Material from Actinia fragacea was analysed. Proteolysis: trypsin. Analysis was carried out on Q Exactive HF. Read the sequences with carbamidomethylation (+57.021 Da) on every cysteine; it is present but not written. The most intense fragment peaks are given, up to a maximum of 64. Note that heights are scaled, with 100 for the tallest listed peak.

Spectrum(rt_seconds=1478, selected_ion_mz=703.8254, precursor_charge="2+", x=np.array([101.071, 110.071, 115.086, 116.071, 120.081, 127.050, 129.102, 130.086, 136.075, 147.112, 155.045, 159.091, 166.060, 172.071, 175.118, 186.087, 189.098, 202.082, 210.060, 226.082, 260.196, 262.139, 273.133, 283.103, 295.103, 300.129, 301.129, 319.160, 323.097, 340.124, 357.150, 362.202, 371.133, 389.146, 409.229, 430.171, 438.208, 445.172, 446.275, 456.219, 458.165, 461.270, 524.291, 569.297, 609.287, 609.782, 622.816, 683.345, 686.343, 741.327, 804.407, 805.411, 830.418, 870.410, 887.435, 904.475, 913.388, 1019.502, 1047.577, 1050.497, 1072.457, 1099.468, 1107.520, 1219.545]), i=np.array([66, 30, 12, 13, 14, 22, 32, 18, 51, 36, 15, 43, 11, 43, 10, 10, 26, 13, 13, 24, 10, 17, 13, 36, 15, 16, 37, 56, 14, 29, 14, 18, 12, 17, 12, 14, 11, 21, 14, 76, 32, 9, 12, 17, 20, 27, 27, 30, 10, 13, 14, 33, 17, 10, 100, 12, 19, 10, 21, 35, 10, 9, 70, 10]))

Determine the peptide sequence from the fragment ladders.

For the precursor at m/z 703.8254 in charge state 2+, the neutral mass is 1405.636 Da.

Beginning at water plus a proton (19.018), read the y ions from the C-terminus:
y1 147.112: +128.094 = K
y2 262.139: +115.027 = D
y3 319.160: +57.021 = G
y4 456.219: +137.059 = H
y5 569.297: +113.078 = L/I
y6 683.345: +114.048 = N
y7 830.418: +147.073 = F
y8 887.435: +57.017 = G
y9 1050.497: +163.062 = Y
y10 1107.520: +57.023 = G
From: last y ion; to: whole peptide (MH+); difference: 299.12 = a stretch that the mass alone does not identify

With a proton (1.007) as the starting point, the b ladder from the N-terminus reads:
b2 172.071: +171.064 = possibly G + N
b3 300.129: +128.058 = Q
b4 357.150: +57.021 = G

These singly charged ions give only part of the sequence: [gap 171.064]QGYGFNLHGDK. L is written for L/I.

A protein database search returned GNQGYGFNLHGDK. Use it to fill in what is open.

171.064: GN, 171.064 by calculation
Whole peptide: calculated 1405.637 Da, measured 1405.636.

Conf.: very strong, 99%
Peak annotations:
m/z 887.435: y8
m/z 456.219: y4
m/z 1107.520: y10
m/z 101.071: immonium Q
m/z 319.160: y3
m/z 136.075: immonium Y
m/z 172.071: b2
m/z 147.112: y1
m/z 283.103: b3-NH3
m/z 1050.497: y9
m/z 129.102: y1-H2O
m/z 683.345: y6
m/z 110.071: immonium H
m/z 340.124: b4-NH3
m/z 609.782: y11-NH3(2+)
m/z 609.287: y11-H2O(2+)
m/z 130.086: y1-NH3
m/z 569.297: y5
m/z 262.139: y2
m/z 830.418: y7
m/z 300.129: b3
m/z 155.045: b2-NH3
m/z 357.150: b4
m/z 120.081: immonium F
m/z 438.208: y4-H2O
m/z 186.087: int QG
m/z 870.410: y8-NH3